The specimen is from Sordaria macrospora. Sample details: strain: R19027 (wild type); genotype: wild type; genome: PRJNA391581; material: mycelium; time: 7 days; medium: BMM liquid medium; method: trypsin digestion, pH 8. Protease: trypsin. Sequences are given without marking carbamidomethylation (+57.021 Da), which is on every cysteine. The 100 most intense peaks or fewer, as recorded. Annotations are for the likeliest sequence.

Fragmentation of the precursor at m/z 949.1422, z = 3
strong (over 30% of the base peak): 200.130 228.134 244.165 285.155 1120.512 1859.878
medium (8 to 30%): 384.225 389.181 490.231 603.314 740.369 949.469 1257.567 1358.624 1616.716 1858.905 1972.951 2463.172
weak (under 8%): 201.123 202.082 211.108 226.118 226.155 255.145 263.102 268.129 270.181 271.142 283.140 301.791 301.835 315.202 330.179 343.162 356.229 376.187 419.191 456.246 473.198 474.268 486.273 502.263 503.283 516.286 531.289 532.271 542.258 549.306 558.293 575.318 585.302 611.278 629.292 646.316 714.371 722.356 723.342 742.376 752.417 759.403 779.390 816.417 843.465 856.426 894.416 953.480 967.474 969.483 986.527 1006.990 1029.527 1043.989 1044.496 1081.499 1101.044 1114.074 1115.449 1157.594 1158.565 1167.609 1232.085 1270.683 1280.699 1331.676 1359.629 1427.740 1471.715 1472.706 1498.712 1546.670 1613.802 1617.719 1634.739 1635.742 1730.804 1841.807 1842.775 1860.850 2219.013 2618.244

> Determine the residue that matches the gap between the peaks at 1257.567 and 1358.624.
With a residue mass of 101.048, threonine (T) matches the gap of 101.057.

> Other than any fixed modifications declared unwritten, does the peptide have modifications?
Negative.

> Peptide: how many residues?
Length: 25 residues.

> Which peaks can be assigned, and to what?
m/z 211.108: b2-17
m/z 226.118: internal PQ
m/z 226.155: y2-18
m/z 228.134: b2
m/z 244.165: y2
m/z 263.102: internal FD
m/z 268.129: b3-17
m/z 270.181: internal IGV
m/z 285.155: b3
m/z 315.202: y3
m/z 343.162: internal DIN
m/z 356.229: a4
m/z 376.187: internal FDI
m/z 384.225: b4
m/z 389.181: internal PQY
m/z 419.191: internal GVFD
m/z 456.246: internal DINI
m/z 490.231: internal FDIN
m/z 502.263: internal IPQY
m/z 531.289: b5
m/z 532.271: y5-17
m/z 549.306: y5
m/z 603.314: internal PQYIT
m/z 629.292: y11^2
m/z 646.316: b6
m/z 740.369: internal PQYITH
m/z 742.376: b7-17
m/z 759.403: b7
m/z 779.390: y7
m/z 856.426: b8-17
m/z 894.416: y8
m/z 986.527: b9
m/z 1043.989: y18^2
m/z 1120.512: y10
m/z 1257.567: y11
m/z 1358.624: y12
m/z 1359.629: y12 isotope
m/z 1471.715: y13
m/z 1472.706: y13 isotope
m/z 1634.739: y14
m/z 1635.742: y14 isotope
m/z 1859.878: y16
m/z 1972.951: y17
m/z 2618.244: y23

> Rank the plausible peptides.
#1 NIGVFDINIPQYITHPEDTESFAPK (0.99)

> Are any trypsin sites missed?
No missed cleavages.

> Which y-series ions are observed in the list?
y2, y3, y5, y7, y8, y10, y11, y12, y13, y14, y16, y17, y18 and y23.

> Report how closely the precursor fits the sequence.
Against the calculated m/z of 949.1396, the error is +2.7 ppm.